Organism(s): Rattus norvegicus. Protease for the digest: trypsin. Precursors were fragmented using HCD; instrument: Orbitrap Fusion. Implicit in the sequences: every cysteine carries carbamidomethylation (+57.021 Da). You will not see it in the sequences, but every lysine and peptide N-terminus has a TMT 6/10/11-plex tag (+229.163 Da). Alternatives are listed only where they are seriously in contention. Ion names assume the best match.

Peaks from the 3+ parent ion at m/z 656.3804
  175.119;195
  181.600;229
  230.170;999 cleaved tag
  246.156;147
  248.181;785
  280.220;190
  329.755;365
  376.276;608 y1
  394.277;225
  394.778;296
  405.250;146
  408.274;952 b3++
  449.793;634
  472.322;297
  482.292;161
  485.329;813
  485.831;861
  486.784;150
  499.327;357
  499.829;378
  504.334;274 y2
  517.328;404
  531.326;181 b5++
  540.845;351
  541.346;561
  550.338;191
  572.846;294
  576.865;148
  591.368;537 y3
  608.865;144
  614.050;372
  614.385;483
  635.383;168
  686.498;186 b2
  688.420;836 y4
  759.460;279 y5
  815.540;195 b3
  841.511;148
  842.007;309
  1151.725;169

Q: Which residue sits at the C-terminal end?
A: Lysine (K)

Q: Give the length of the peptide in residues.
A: 11 residues in total.

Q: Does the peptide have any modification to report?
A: Yes, the peptide bears oxidation on M4 and oxidation on M6.

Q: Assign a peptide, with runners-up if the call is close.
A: KVEM(ox)VM(ox)APSQK (very high)